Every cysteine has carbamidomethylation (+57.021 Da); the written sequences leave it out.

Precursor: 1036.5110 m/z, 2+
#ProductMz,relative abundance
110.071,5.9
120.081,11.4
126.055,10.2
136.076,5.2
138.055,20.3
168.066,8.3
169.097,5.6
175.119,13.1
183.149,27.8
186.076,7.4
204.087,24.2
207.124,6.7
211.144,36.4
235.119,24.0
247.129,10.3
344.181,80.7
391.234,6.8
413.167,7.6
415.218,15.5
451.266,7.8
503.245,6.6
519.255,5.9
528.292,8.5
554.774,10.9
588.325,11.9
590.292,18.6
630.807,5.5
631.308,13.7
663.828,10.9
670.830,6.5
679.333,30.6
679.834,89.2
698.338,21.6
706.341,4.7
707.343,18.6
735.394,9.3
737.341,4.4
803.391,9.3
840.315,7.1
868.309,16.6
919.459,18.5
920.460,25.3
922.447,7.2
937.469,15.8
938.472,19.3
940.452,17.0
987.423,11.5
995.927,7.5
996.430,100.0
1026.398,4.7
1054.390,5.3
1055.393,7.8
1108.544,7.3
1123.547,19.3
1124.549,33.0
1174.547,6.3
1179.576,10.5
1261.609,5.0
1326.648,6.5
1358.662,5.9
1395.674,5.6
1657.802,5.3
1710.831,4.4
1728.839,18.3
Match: HPPPVPAEDPAAFSMLAPLD (0.98)
Monoisotopic mass: 2071.0085 Da; Bonds covered: 11 of 19; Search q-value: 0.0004; Protein: Cartilage intermediate layer protein 2 (CILP2, Q8IUL8); Protein positions: 1034-1053; Measured neutral mass: 2071.007 Da; Specificity: one end was not made by the enzyme
Peak labels:
- imm H, 110.071
- imm F, 120.081
- a2, 207.124
- b2, 235.119
- y2, 247.129
- y3, 344.181
- internal-PPPV, 391.234
- internal-PAED, 413.167
- y4, 415.218
- b10(2+), 519.255
- b5, 528.292
- b11(2+), 554.774
- b12(2+), 590.292
- b13(2+), 663.828
- b14-H2O(2+), 698.338
- b14(2+), 707.343
- b9-H2O, 922.447
- b9, 940.452
- b11, 1108.544
- b12, 1179.576
- b13, 1326.648
- b14-H2O, 1395.674
- b16, 1657.802
- b17-H2O, 1710.831
- b17, 1728.839

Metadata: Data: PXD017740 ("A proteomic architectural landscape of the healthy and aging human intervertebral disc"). The origin of the sample is Homo sapiens. The protease used was trypsin. Acquisition: HCD on Orbitrap Fusion Lumos.